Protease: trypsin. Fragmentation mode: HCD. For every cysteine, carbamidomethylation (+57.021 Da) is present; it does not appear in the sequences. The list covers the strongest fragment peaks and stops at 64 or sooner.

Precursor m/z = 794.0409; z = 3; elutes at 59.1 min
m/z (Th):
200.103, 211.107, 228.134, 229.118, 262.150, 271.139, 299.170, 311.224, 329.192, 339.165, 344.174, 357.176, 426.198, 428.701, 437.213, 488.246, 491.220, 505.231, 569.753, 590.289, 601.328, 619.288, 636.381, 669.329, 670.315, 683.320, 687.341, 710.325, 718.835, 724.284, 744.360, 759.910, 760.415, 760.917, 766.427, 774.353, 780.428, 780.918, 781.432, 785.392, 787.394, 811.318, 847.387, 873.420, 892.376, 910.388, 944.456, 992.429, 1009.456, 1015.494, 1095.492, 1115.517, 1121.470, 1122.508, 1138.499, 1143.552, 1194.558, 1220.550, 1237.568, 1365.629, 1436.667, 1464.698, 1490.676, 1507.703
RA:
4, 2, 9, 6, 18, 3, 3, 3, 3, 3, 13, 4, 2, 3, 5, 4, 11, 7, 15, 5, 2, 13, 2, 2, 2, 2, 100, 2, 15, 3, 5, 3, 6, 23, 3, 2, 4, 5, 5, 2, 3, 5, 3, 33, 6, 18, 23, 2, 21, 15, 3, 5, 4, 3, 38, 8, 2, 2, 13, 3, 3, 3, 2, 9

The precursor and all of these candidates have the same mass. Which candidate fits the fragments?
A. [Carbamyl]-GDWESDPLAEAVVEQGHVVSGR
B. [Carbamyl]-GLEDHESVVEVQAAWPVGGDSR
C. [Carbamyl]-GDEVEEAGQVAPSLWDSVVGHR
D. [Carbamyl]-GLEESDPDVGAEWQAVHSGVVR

B, i.e. [Carbamyl]-GLEDHESVVEVQAAWPVGGDSR. Matched b and y ions stand at 0 for A, 25 for B, 0 for C and 0 for D.

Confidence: 0.99
Fragment assignments: y2 262.150; y5 491.220; y6 590.289; y7 687.341; y7 2+ 344.174; y8 873.420; y8 2+ 437.213; y9 944.456; y10 1015.494; y11 1143.552; b6 724.284; b7 811.318; b8 910.388; b9 1009.456; b9 2+ 505.231; b10 1138.499; b10 2+ 569.753; b11 1237.568; b11 2+ 619.288; b12 1365.629; b12 2+ 683.320; b13 1436.667; b13 2+ 718.835; b14 1507.703; b15 2+ 847.387; y7-H2O 669.329; y7-NH3 670.315; y8-NH3 2+ 428.701; b8-H2O 892.376; b13-NH3 2+ 710.325; b14-NH3 1490.676; int(QA) 200.103; int(VE-H2O) 211.107; int(VQ) 228.134; int(VE) 229.118; int(QAA) 271.139; int(VQA) 299.170; int(EVQ-H2O) 339.165; int(EVQ) 357.176; int(PVGGD) 426.198